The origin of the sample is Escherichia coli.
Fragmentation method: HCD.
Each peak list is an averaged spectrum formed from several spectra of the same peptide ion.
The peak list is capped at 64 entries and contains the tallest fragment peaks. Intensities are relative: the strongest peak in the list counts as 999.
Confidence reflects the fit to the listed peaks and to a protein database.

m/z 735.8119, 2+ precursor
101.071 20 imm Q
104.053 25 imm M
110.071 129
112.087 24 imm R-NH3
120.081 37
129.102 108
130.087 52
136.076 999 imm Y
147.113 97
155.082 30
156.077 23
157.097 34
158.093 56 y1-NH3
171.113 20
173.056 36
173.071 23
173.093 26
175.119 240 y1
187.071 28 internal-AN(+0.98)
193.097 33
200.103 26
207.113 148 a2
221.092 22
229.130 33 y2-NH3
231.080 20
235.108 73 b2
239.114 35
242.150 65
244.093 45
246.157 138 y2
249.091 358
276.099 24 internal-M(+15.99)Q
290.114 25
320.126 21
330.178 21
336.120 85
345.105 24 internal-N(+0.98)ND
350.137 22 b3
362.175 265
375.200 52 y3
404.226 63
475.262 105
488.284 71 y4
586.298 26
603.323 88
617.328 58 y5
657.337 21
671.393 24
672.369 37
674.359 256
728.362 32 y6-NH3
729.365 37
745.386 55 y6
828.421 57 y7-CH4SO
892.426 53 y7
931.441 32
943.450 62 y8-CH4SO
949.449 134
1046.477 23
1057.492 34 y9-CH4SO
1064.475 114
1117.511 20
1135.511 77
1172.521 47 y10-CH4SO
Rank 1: YAN(+0.98)NDM(+15.99)QELEAR
Estimated probability: 90%
Lower-ranked matches: YANN(+0.98)DM(+15.99)QELEAR (confidence 10%)
Mods: deamidation on N3 and oxidation on M6